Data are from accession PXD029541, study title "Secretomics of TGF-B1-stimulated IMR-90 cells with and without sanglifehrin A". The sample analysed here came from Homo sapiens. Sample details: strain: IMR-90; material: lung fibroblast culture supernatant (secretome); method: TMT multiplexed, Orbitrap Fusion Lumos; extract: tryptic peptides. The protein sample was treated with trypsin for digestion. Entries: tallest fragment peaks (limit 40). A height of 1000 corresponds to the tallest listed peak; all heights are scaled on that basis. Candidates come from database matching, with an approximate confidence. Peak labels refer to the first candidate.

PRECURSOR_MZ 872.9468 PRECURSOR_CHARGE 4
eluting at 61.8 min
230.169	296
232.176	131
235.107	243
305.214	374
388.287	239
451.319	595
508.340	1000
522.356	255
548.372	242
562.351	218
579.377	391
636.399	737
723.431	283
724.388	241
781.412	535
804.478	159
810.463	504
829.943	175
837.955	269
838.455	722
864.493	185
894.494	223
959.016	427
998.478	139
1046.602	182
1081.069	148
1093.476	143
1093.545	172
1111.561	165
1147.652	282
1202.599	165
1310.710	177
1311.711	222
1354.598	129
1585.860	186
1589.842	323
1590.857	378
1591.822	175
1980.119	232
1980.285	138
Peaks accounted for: {"305.214": "intact tag", "451.319": "y1", "508.340": "y2", "562.351": "y3-NH3", "579.377": "y3", "636.399": "y4", "723.431": "y5", "724.388": "b9^2", "781.412": "b10^2", "804.478": "b4", "810.463": "y6", "837.955": "b11^2", "894.494": "b12^2", "959.016": "b13^2", "1046.602": "b6", "1147.652": "b7", "1310.710": "b8", "1311.711": "b8 13C"}
Proposed sequence: LEK[TMTpro]EIETYHNLLEGGQEDFESSGAGK[TMTpro]
Match probability: 0.99
Modified residues: a TMTpro tag on K3 and a TMTpro tag on K26 | Theoretical neutral mass: 3487.7604 Da | Error: -0.7 ppm | Bond coverage: 15 of 25 | Species: Homo sapiens | Precursor neutral mass: 3487.758 Da | Residues the ladder does not order: L1-E4, I5-E6, G14-E20